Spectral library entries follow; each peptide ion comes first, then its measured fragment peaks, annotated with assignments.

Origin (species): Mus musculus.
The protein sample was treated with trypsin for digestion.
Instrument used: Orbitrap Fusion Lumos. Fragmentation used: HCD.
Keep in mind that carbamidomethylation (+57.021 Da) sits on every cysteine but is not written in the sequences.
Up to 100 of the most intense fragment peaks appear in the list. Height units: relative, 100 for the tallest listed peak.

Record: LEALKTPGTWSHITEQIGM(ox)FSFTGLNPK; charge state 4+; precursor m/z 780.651
178.288 4
188.036 7
199.179 4
205.063 8 internal-GM(ox)
207.111 10 internal-FS-CO
215.137 11 a2
226.153 6 y2-H2O
235.107 8 internal-FS
243.132 17 b2
244.164 31 y2
267.116 6
285.155 4 internal-GLN
301.127 5
314.170 30 b3
341.182 9 y3-NH3
358.208 19 y3
386.202 4 internal-TGLN
399.259 7 a4
427.255 10 b4
488.247 5
506.265 4
528.312 34 y5
533.271 4
555.350 5 b5
598.309 5 b16+++
629.359 51 y6
647.349 4
655.346 5
656.395 23 b6
661.348 7 b12++
661.846 9 b12++ isotope
666.313 5
684.337 4
699.372 4
704.375 4
717.886 8 b13++
718.385 10 b13++ isotope
755.389 4
759.410 5 y7-NH3
763.385 8
764.901 8
765.164 8
765.393 11
768.403 7 b14++
768.908 8 b14++ isotope
775.902 7
776.422 77 y7
776.631 7
782.396 6
823.924 9 b15-H2O++
832.935 29 b15++
841.450 19
845.450 7 y8-H2O
861.451 5
862.430 5
863.464 79 y8
880.437 5
882.974 6
883.467 8
887.965 11 b16-H2O++
888.462 16 b16-NH3++
889.446 5
896.967 76 b16++
897.464 100 b16++ isotope
925.477 6
939.514 6
944.499 6 b17-H2O++
953.508 17 b17++
964.495 4
973.006 8 b18-H2O++
973.507 16 b18-NH3++
981.495 6
982.019 47 b18++
982.514 64 b18++ isotope
982.674 7
991.488 4
992.503 8 y9-H2O
1009.500 6
1010.339 4
1010.528 69 y9
1024.528 6
1046.517 6 b19-H2O++
1055.528 18 b19++
1056.029 27 b19++ isotope
1093.556 5
1097.586 6 b10
1129.578 4
1137.531 11
1150.581 9 y11-CH4SO
1157.563 9 y10
1164.120 4
1164.579 6
1214.578 13 y11
1238.592 8
1239.580 6
1250.612 7
1260.680 11
1307.648 6
1351.678 5
1434.791 5 b13
Confidence in the match: 99%

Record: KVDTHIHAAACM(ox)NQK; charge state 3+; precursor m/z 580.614
148.354 35
148.364 20
186.124 32
354.139 27 internal-DTH
402.231 57
416.227 56 b7++
451.746 31 b8++
467.224 27 internal-DTHI
487.269 39 b9++
523.729 64 y9++
559.281 79 prec-CH4SO+++
559.623 25
569.269 33
574.939 87 prec-NH3+++
604.284 23
624.965 34
666.399 37 a6
694.389 67 b6
696.282 36 y5
699.325 36 y12++
703.325 36 y6-CH4SO
724.837 58 y13-CH4SO++
756.836 100 y13++
774.371 78 y14-CH4SO++
806.375 97 y14++
838.354 85 y7
845.400 67
909.396 90 y8
1046.443 67 y9
Confidence in the match: 99%